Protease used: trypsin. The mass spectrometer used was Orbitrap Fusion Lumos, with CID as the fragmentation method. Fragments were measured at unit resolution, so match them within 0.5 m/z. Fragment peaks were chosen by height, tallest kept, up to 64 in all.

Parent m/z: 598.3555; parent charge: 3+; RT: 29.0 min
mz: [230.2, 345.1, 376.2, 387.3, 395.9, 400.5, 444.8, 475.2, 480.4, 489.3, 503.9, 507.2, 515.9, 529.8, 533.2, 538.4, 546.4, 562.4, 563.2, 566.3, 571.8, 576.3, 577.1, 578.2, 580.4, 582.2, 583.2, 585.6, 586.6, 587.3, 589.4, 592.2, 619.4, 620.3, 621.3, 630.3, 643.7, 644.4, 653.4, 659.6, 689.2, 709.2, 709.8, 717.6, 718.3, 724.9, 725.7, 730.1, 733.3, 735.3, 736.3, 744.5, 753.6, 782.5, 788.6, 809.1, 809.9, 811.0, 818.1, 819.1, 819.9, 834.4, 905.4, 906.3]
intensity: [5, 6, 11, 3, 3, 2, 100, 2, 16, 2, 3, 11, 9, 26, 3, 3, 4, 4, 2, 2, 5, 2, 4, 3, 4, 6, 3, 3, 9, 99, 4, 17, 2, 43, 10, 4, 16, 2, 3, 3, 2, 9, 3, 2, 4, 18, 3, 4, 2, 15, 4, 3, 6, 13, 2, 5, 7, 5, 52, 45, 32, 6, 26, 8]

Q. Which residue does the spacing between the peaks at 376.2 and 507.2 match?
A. A residue mass of 131.0, that of methionine (M), matches the observed gap of 131.0.

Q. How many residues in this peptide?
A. A total of 10 residues.

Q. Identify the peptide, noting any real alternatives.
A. [+229.1629]-DAK[+229.1629]DAVDLMK[+229.1629]
Posterior probability: 99%

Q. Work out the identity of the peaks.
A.
345.1  b1+
376.2  y1+
444.8  b4++
480.4  b5++
489.3  y2-H2O+
507.2  y2+
529.8  b6++
587.3  b7++
592.2  p-H2O+++
620.3  y3+
621.3  y3+ isotope
643.7  b8++
709.2  b9++
724.9  y9++
735.3  y4+
736.3  y4+ isotope
834.4  y5+
905.4  y6+
906.3  y6+ isotope

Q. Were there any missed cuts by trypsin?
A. 1 found, after K3.